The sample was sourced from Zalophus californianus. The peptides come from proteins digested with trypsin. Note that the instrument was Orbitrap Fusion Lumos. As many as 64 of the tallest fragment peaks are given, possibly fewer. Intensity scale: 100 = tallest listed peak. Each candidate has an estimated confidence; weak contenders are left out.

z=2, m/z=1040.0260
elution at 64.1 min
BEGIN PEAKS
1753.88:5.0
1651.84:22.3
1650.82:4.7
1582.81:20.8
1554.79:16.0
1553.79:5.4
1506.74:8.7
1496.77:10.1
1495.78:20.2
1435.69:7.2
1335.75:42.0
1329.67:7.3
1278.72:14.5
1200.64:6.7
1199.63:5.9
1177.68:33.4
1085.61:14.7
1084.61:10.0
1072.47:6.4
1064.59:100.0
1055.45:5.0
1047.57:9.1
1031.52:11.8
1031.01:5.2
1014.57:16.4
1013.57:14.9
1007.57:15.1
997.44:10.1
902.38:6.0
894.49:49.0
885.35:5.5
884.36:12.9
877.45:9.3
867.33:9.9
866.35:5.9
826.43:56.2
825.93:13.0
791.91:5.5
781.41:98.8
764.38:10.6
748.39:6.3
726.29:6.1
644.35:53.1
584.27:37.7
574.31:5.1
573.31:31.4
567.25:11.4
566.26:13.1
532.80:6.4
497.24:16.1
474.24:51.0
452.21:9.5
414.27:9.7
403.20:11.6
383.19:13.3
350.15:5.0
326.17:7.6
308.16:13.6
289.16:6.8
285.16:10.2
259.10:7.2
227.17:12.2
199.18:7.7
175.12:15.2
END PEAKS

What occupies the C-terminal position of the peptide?
Arginine (R).

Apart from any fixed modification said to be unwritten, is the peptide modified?
Yes, report cyclisation to pyroglutamate on the N-terminus and carbamidomethylation on C7.

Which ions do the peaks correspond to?
175.12 (y1+); 289.16 (y2+); 403.20 (y3+); 474.24 (y4+); 573.31 (y5+); 644.35 (y6+); 781.41 (y7+); 894.49 (y8+); 1007.57 (y9+); 1064.59 (y10+); 532.80 (y10++); 1177.68 (y11+); 1278.72 (y12+); 1335.75 (y13+); 1495.78 (y14+); 748.39 (y14++); 1582.81 (y15+); 791.91 (y15++); 1753.88 (y17+); 326.17 (b3+); 383.19 (b4+); 497.24 (b5+); 584.27 (b6+); 1072.47 (b11+); 1435.69 (b14+); 1506.74 (b15+); 764.38 (y7-NH3+); 1047.57 (y10-NH3+); 308.16 (b3-H2O+); 566.26 (b6-H2O+); 567.25 (b6-NH3+); 726.29 (b7-H2O+); 884.36 (b9-H2O+); 885.35 (b9-NH3+); 997.44 (b10-H2O+); 1055.45 (b11-NH3+); 1031.01 (precursor-H2O++); 1031.52 (precursor-NH3++); 199.18 (internal LI-CO); 227.17 (internal LI); 259.10 (internal GNS); 285.16 (internal IGN)

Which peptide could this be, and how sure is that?
[Gln->pyro-Glu]-QTIGNSC[Carbamidomethyl]GTIGLIHAVANNR
Match confidence: almost certain, 99%

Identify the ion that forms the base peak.
Peak m/z 1064.59 -> y10+: the last 10 residues (GLIHAVANNR), charge 1+.

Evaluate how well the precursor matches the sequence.
The expected m/z is 1040.0236, making the error +2.3 ppm.